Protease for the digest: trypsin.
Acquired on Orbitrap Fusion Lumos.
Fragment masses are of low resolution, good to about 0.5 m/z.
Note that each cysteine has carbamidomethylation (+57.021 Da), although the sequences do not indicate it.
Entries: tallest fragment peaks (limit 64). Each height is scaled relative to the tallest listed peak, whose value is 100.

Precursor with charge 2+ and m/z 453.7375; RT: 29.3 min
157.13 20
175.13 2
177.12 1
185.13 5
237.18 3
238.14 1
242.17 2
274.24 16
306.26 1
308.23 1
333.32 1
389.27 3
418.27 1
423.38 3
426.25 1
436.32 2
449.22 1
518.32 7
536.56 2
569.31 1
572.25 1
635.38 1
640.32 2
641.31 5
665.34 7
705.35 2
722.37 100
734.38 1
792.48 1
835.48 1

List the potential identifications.
AIGFEDVR (prob. 0.99)

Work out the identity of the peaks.
157.13 -> a2 or y1-H2O, 175.13 -> y1, 185.13 -> b2, 274.24 -> y2, 665.34 -> y5, 722.37 -> y6

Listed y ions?
y1, y2, y5 and y6.

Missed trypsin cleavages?
There are none.

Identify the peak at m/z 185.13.
The signal at m/z 185.13 corresponds to b2, namely the first 2 residues (AI), charge 1+.

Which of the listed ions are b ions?
b2.